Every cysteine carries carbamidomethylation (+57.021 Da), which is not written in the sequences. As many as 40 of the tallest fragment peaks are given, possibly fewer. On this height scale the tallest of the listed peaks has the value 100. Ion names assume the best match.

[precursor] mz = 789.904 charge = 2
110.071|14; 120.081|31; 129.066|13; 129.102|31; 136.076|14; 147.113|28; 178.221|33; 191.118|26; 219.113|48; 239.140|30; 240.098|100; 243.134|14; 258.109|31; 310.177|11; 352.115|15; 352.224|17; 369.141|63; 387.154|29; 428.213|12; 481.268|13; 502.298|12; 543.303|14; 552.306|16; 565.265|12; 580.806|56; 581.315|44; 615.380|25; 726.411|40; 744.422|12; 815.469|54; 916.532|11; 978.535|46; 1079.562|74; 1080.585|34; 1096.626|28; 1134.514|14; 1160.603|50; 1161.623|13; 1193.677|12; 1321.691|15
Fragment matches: y1-H2O at 129.102, immonium Y at 136.076, y1 at 147.113, b2-H2O at 240.098, internal-EI at 243.134, b2 at 258.109, b3-H2O at 369.141, b3 at 387.154, internal-AELN at 428.213, y8-NH3++ at 481.268, y4 at 502.298, y5 at 615.380, y6-H2O at 726.411, y6 at 744.422, y7 at 815.469, y8 at 978.535, y9 at 1079.562, y11 at 1321.691
Best hit: EQEITYAELNLQK, probability 99%
Molecular formula: C69H111N17O25
Calculated mass: 1577.7937 Da
Bond coverage: 9 of 12
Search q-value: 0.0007
Observed mass: 1577.793 Da
Peptide ends: one end was not made by the enzyme
Order not fixed by the main ion series: E1-Q2, N10-Q12

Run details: Experimental condition: run type: standard; material: synthetic tryptic peptide pool. The mass spectrometer used was Orbitrap Fusion ETD, with HCD as the fragmentation method. Material: synthetic peptides.